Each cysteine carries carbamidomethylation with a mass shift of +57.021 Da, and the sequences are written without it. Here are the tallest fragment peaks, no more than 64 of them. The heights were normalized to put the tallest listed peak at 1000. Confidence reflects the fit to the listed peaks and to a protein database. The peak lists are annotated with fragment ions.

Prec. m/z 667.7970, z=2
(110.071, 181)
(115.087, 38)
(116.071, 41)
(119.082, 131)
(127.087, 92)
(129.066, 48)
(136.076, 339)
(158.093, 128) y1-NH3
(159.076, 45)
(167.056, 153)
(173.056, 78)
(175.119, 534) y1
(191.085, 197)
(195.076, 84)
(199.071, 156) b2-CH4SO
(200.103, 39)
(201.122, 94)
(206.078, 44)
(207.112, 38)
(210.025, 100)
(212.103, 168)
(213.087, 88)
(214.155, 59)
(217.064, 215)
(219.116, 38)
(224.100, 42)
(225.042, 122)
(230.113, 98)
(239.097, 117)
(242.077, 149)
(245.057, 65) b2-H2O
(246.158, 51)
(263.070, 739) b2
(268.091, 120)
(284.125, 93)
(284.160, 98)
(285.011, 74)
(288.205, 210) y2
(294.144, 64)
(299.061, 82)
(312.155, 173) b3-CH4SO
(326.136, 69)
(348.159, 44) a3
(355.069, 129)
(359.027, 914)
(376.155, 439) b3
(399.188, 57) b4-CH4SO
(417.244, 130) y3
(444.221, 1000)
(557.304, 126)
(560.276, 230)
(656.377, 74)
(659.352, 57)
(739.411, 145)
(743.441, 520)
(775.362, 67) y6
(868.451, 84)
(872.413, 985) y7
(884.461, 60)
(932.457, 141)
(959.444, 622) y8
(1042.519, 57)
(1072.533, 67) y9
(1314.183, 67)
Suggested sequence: M(ox)DLSPNEDELR, 0.99
Elemental formula: C53H87N15O23S; Theoretical neutral mass: 1333.5820 Da; Mass error: -1.9 ppm; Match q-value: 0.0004; From protein: Magnesium-protoporphyrin IX monomethyl ester [oxidative] cyclase (acsF, Q31LY2); Neutral mass: 1333.579 Da; Order not shown by the fragments: M1-D2, N6-D8

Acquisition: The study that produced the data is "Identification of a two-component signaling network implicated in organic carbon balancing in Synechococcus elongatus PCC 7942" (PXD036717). Organism: Synechococcus elongatus PCC 7942 = FACHB-805. The study looks for two-component signaling proteins in Synechococcus elongatus PCC 7942 that may sense sugar or energy status, using a strain engineered to export sucrose (CscB-SPS). Proximity labeling with APEX2 fused to RpaA, CikB, ManS or NblS mapped the protein interactors of each factor against the parent strain without the fusion. The runs here are combined search outputs for each bait-versus-control comparison. Conditions of this sample: strain: PCC 7942; material: cells; genotype: sucrose export strain (CscB-SPS); extract: streptavidin-enriched biotinylated proteins; comparison: ManS-APEX2 bait versus parent strain without fusion. The peptides come from proteins digested with trypsin. Acquisition instrument: Q Exactive. The software merged each recognised isotope cluster into one peak at charge 1.